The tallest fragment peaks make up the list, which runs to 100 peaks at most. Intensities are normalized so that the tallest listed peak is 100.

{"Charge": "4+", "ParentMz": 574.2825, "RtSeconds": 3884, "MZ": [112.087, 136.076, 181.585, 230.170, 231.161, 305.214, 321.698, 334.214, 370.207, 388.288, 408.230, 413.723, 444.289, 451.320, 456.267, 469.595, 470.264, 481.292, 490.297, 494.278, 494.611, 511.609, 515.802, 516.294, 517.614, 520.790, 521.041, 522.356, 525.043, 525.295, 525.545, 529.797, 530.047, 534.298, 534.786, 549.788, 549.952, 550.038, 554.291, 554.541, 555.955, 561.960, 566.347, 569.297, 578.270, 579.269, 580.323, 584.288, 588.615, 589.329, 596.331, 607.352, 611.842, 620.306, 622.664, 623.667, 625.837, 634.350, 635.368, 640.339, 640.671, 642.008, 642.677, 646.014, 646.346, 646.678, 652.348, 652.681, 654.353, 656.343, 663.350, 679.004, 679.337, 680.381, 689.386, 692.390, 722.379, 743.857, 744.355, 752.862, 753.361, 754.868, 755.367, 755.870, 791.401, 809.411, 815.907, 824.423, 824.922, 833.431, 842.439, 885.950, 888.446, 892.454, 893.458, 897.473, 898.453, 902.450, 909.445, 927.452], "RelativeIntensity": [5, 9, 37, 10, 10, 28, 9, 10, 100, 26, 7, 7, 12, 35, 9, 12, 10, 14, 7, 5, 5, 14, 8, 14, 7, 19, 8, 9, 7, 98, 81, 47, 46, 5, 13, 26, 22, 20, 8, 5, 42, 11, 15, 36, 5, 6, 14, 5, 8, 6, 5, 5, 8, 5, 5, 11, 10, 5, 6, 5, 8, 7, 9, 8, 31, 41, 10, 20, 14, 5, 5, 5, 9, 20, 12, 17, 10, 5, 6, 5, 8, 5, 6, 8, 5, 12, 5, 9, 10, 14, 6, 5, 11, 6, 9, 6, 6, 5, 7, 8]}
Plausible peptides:
* [+304.2071]-RYDSIES[+79.9663]LRGS[+79.9663]DK[+304.2071] (very high)
Elemental formula: C79[13C]14H156N22[15N]4O36P2 | Mass error: +0.3 ppm | Explained intensity: 27% | Bond coverage: 7 of 12 | Organism: Plasmodium falciparum | Precursor neutral mass: 2293.101 Da | Order taken from the database: Y2-D3, S7-S11
Labelled peaks: b3++ at 370.21; b7-H3PO4++ at 569.30; y1 at 451.32; cleaved tag at 305.21; precursor-H3PO4++++ at 549.79; precursor-H3PO4++++ iso1 at 550.04; y4-H3PO4 at 692.39; y2 at 566.35; y6-H3PO4++ at 481.29; b6++ at 534.79; b4-NH3 at 809.41; b5++ at 470.26; b1++ at 231.16; b8-H3PO4++ at 625.84; b3-NH3 at 722.38; imm(Y) at 136.08; b4++ at 413.72; y3-H3PO4 at 635.37; b11-H3PO4++ at 815.91; imm(R-NH3) at 112.09; b2-NH3 at 607.35

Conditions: The biological source of the sample is Plasmodium falciparum 3D7. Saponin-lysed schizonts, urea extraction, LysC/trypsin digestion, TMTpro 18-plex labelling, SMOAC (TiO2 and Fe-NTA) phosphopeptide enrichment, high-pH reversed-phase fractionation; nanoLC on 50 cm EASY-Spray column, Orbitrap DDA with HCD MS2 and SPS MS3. Sample details: strain: 3D7; material: schizonts; treatment: compound 2 for 2 h then washout for 15 min; extract: phosphopeptides (SMOAC TiO2 and Fe-NTA), high pH reversed-phase fraction; tmt mix: PKG-GFP control, pkg T695A and pkg T695E lines (rapamycin treated), 3 biological x 2 technical replicates; fraction: 4. Proteins were digested with trypsin. Instrument: Orbitrap Eclipse; fragmentation: HCD.